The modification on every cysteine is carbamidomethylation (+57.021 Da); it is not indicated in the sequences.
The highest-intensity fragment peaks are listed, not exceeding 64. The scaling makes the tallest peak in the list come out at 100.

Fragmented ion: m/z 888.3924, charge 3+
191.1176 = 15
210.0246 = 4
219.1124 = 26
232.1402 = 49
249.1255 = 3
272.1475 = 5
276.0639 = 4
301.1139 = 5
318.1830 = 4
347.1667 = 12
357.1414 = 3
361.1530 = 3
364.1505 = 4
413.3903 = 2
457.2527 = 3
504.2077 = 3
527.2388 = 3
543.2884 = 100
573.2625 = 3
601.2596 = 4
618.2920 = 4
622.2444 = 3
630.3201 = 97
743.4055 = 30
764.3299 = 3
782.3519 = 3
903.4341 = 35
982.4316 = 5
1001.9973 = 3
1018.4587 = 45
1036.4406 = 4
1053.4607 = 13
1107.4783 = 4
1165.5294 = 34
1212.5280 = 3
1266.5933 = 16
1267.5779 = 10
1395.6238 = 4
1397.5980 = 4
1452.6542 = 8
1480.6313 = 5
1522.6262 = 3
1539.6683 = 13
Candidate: AFVNGEYSNAASGETFDCLSPVDGR
Assignment confidence: firm
Molecular formula: C113H167N31O42S; Calculated monoisotopic mass: 2662.1606 Da; Matched intensity: 92%; Source protein: Probable aldehyde dehydrogenase (PA5312, Q9HTP2); Protein positions: 22-46; Protein's organism: Pseudomonas aeruginosa; Neutral mass: 2662.155 Da; Order not shown by the fragments: A1-F2, N4-E6, Y7-N9, P21-V22, G24-R25
Fragment ions:
a2+: 191.1176
b2+: 219.1124
y2+: 232.1402
TF internal: 249.1255
y5++: 272.1475
DC internal: 276.0639
NGE internal: 301.1139
b3+: 318.1830
y3+: 347.1667
CLS internal: 361.1530
TFD internal: 364.1505
y5+: 543.2884
b6-NH3+: 601.2596
b6+: 618.2920
y6+: 630.3201
y7+: 743.4055
b7-NH3+: 764.3299
y8+: 903.4341
b9+: 982.4316
y9+: 1018.4587
b10-NH3+: 1036.4406
b10+: 1053.4607
b11-NH3+: 1107.4783
y10+: 1165.5294
y11+: 1266.5933
y12+: 1395.6238
b14+: 1397.5980
y13+: 1452.6542
b15-H2O+: 1480.6313
y14+: 1539.6683

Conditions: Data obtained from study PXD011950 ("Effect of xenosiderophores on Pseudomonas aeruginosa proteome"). Taxon: Pseudomonas aeruginosa PAO1. Recorded for this sample: strain: PAO1; material: cell lysate; medium: iron-starvation medium. The sample was digested using trypsin. Instrument for these spectra: Q Exactive.